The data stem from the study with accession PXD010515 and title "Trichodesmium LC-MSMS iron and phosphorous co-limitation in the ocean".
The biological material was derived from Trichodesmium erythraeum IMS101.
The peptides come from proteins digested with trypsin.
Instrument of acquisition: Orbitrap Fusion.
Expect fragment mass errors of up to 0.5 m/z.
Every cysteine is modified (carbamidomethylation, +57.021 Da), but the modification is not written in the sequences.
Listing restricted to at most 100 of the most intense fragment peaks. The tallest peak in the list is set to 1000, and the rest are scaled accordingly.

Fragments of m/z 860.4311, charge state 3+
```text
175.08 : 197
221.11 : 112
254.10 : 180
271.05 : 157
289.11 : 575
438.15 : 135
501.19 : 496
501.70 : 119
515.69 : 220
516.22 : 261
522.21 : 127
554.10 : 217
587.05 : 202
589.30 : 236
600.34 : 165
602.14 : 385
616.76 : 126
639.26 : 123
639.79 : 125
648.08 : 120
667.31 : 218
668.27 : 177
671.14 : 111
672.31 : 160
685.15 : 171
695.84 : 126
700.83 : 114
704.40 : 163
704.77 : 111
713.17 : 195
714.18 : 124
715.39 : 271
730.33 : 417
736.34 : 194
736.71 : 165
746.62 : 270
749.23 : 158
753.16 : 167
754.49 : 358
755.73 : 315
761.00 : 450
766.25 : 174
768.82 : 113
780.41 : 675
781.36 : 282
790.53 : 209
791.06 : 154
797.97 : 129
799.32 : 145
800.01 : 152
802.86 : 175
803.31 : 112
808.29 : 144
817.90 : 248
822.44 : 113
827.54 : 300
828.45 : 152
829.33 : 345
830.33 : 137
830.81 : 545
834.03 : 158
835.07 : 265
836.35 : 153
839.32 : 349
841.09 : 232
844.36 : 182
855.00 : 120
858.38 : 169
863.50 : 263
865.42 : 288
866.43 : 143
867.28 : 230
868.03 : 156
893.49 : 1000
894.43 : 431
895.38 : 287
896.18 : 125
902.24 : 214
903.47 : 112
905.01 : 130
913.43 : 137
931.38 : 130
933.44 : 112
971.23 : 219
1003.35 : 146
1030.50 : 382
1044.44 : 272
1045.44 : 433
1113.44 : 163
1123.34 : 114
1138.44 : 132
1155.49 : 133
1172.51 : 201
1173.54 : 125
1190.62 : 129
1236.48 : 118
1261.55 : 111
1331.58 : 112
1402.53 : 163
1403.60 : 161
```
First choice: NRPWLILHM(ox)TEQNTVQTPDGGR (99%)
Formula: C110H175N35O35S
Calculated mass: 2578.2711 Da
Error: +0.2 ppm
Cleavages seen: 14 of 21
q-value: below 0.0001
Protein match: DUF5331 domain-containing protein (Tery_1531, Q115L2)
Protein positions: 22-43
Organism: Trichodesmium erythraeum
Measured neutral mass: 2578.271 Da
Interpreted peaks:
  175.08 y1
  254.10 b2-NH3
  271.05 b2 or y3-H2O
  289.11 y3
  501.19 y5
  589.30 b9^2+
  602.14 y6
  639.79 b10^2+
  667.31 b5
  704.40 b11^2+
  730.33 y7
  768.82 b12^2+
  780.41 b6
  781.36 b6 M+1
  829.33 y8
  830.33 y8 M+1
  844.36 y15^2+
  893.49 b7
  894.43 b7 M+1
  913.43 y9-NH3
  1030.50 b8
  1044.44 y10
  1155.49 y20^2+ or y11-NH3
  1172.51 y11
  1173.54 y11 M+1
  1402.53 y13
  1403.60 y13 M+1